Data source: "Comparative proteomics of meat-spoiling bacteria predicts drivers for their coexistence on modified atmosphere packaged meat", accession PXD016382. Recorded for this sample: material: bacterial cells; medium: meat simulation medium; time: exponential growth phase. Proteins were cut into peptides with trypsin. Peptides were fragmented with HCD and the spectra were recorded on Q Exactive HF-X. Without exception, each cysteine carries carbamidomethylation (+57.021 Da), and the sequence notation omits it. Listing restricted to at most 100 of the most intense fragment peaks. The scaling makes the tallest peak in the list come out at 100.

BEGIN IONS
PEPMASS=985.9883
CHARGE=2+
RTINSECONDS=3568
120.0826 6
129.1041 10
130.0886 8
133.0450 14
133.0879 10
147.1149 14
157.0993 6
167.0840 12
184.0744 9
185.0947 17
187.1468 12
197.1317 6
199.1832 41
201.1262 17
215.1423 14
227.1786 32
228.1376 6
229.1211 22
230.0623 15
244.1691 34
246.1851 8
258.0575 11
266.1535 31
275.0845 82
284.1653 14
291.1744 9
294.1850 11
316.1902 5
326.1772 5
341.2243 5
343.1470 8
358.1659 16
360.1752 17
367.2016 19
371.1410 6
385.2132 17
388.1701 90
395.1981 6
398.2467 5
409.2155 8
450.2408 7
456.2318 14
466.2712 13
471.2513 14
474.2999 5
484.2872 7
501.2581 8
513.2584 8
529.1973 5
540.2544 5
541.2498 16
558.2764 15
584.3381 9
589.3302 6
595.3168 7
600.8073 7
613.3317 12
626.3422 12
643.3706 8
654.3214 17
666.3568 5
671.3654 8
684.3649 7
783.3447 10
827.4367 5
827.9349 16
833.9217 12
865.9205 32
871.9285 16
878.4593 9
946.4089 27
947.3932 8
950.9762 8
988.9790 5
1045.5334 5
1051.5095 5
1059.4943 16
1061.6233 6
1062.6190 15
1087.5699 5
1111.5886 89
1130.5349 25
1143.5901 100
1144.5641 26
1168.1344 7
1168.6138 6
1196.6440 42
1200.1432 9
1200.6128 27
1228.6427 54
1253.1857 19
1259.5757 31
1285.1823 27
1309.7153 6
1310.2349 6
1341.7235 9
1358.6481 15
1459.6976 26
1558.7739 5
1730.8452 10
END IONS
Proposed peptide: VEPSVTVEALYENMDFK
Conf.: 99%
Lower-ranked matches: none
Cleavages seen: 14 of 16
Protein's organism: Brochothrix thermosphacta
Measured neutral mass: 1969.962 Da
Fragment annotation: y10 = 1259.58, y7 = 946.41, y12 = 1459.70, y9 = 1130.53, b2 = 229.12, a2 = 201.13, y15 2+ = 871.93, y8 = 1059.49, y11 = 1358.65, y1 = 147.11, b6 = 613.33, y2 = 294.19, y1-H2O = 129.10, y6 = 783.34, y3 = 409.22, y1-NH3 = 130.09, b6-H2O = 595.32, b4-H2O = 395.20, immonium F = 120.08, b3 = 326.18, y13 = 1558.77, y4 = 540.25